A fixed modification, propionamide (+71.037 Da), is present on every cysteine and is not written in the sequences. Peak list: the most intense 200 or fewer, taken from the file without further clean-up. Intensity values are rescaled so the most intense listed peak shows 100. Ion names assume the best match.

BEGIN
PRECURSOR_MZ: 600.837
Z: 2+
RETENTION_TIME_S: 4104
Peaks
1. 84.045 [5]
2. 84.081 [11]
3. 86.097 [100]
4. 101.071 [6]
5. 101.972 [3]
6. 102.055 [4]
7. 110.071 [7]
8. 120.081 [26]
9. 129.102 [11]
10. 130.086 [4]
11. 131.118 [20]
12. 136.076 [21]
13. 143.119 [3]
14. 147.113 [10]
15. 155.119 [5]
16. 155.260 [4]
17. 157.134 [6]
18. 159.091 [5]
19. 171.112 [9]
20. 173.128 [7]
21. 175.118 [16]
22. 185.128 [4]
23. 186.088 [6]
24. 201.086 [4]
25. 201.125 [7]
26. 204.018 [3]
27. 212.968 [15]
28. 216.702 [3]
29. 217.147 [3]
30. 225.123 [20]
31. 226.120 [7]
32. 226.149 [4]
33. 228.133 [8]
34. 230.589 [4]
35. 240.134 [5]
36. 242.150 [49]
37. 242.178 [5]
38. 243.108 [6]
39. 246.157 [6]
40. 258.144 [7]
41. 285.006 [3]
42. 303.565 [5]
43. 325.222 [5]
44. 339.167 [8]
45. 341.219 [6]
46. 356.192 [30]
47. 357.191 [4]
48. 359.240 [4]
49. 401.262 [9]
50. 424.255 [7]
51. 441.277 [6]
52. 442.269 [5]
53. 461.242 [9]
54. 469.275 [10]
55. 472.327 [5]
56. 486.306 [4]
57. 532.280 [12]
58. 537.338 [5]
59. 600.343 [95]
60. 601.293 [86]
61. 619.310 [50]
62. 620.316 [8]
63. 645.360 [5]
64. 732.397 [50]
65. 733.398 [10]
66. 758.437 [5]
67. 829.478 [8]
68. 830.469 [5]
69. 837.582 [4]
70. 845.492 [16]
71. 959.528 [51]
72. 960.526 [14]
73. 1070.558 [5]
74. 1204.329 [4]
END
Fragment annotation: y1 = 175.118; y2 = 246.157; y4 = 461.242; y5 = 532.280; y6 = 619.310; y7 = 732.397; y8 = 845.492; y9 = 959.528; b2 = 242.150; b3 = 356.192; b4 = 469.275; y10-NH3 = 1070.558; b2-NH3 = 225.123; b3-NH3 = 339.167; a4 = 441.277; internal LS-CO = 173.128; internal LS = 201.125; internal NL = 228.133; internal QN = 243.108; internal NLL = 341.219; Q-NH3 immonium = 84.045; L/I immonium = 86.097; Q immonium = 101.071; y6 iso1 = 620.316; y7 iso1 = 733.398; y9 iso1 = 960.526
Suggested sequence: LQNLLSASQAR [firm, 99%]
PTMs: none
Formula: C50H89N17O17
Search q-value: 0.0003
Protein: Fumarylacetoacetase (FAH, A5PKH3)
Protein's organism: Bos taurus
Precursor neutral mass: 1199.659 Da
Order not shown by the fragments: L1-Q2, S8-Q9

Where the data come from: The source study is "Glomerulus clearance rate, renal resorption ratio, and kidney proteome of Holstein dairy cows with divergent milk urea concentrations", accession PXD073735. The sample comes from Bos taurus. Recorded for this sample: strain: German Holstein; material: kidney cortex and medulla; medium: total mixed ration, 15% crude protein. Protease used: trypsin. Spectrometer: Q Exactive HF.